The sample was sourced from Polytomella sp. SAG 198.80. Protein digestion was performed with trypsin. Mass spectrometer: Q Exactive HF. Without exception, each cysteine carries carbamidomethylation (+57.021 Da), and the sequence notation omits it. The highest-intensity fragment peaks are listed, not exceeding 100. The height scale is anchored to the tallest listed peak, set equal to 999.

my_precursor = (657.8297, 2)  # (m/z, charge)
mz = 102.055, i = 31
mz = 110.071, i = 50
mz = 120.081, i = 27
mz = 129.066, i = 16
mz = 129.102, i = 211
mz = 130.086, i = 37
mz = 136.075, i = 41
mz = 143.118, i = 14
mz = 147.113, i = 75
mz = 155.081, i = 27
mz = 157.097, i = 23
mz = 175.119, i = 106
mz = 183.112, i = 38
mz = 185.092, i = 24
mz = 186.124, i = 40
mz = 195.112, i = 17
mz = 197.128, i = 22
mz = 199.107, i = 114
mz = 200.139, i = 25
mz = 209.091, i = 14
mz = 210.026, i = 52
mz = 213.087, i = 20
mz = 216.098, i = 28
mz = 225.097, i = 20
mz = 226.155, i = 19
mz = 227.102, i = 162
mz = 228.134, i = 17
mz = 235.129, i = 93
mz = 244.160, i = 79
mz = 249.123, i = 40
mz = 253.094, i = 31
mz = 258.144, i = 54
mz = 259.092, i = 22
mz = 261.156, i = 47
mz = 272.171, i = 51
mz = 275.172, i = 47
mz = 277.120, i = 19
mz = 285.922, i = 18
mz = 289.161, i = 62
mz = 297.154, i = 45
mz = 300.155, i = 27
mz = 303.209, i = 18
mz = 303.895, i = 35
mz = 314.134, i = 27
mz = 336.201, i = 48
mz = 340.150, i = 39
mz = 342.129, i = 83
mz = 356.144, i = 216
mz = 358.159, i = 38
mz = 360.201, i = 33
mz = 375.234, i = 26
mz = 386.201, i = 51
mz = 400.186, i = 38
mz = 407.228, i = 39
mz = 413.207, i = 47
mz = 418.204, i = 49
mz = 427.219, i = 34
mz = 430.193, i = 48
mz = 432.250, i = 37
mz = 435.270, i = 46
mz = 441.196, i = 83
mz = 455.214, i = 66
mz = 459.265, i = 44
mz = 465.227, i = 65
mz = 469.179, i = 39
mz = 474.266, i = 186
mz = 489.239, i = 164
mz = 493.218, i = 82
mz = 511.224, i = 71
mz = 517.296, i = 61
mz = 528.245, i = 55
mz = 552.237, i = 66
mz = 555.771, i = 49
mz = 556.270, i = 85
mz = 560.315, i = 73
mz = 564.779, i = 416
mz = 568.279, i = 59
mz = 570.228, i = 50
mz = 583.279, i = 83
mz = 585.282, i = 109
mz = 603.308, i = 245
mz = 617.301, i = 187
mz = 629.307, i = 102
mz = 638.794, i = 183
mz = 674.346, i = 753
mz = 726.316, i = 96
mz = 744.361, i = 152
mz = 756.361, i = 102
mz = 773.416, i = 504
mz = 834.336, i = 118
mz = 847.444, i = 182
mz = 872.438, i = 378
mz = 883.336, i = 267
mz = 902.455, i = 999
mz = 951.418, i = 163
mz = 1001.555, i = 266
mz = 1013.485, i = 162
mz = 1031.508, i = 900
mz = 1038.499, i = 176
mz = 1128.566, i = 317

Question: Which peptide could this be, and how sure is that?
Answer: VSPEEVAEAQQK
P(correct): 99%
Competing matches: none close

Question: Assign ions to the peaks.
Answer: 102.055 [imm. E], 129.102 [y1-H2O], 130.086 [y1-NH3], 147.113 [y1], 157.097 [SP-CO internal], 185.092 [SP internal], 199.107 [PE-CO internal], 209.091 [PE-H2O internal], 227.102 [PE internal], 258.144 [y2-NH3], 259.092 [EE internal], 275.172 [y2], 300.155 [EVA internal], 314.134 [SPE internal], 340.150 [EEV-H2O internal], 356.144 [PEE internal], 358.159 [EEV internal], 386.201 [y3-NH3], 413.207 [b4], 455.214 [PEEV internal], 474.266 [y4], 555.771 [y10-H2O++], 556.270 [y10-NH3++], 564.779 [y10++], 603.308 [y5], 674.346 [y6], 773.416 [y7], 902.455 [y8], 1013.485 [y9-H2O], 1031.508 [y9], 1128.566 [y10]

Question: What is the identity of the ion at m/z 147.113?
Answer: The ion y1 gives the peak at m/z 147.113; it corresponds to the last residue (K), charge 1+.

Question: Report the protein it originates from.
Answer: asparagine--tRNA ligase (PPAR00522_LOCUS4072, A0A7S0US18, Polytomella parva), residues 285 to 296.